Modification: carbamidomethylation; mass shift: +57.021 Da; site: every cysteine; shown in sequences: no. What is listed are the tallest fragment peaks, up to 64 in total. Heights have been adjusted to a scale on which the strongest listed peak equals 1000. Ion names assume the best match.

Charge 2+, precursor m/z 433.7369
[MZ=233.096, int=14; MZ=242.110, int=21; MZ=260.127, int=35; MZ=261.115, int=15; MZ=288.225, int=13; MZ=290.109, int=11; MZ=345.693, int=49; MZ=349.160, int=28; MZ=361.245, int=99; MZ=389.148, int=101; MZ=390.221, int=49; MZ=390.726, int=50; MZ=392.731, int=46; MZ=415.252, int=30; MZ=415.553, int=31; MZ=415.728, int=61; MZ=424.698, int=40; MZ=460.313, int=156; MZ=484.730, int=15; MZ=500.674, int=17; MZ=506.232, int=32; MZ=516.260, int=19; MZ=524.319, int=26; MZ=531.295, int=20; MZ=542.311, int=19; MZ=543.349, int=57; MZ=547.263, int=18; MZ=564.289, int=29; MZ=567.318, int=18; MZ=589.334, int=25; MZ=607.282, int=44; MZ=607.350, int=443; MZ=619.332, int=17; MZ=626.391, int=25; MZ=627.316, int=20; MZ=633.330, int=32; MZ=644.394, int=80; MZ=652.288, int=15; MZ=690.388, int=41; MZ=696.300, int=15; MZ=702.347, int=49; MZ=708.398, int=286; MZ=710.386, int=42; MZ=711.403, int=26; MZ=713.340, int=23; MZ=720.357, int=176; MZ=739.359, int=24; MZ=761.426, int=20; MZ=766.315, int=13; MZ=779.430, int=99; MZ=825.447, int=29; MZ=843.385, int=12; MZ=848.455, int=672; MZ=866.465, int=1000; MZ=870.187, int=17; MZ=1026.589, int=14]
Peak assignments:
p	866.465
y4	607.350
y5	708.398
b6	720.357
y3	460.313
b4-H2O	389.148
y2	361.245
y6	779.430
y4-CH4SO	543.349
b6-H2O	702.347
y5-H2O++	345.693
y6++	390.221
y5-H2O	690.388
b3	260.127
b5	506.232
b3-H2O	242.110
y6-H2O	761.426
What it could be: {"SATM[Oxidation]VK[hydroxyisobutyryl]K": "85%"}
Mods: oxidation on M4 and hydroxyisobutyrylation on K6
Calculated monoisotopic mass: 865.4579 Da
Error: +1.5 ppm
Explained intensity: 62%
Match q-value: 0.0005
Observed mass: 865.459 Da
Order taken from the database: none

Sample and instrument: The sample was prepared from Mus musculus. Sample conditions: material: kidney. Enzyme: trypsin. The spectra were recorded on timsTOF Pro. The peak lists were processed by MaxQuant, which moves fragments of known charge to their 1+ m/z.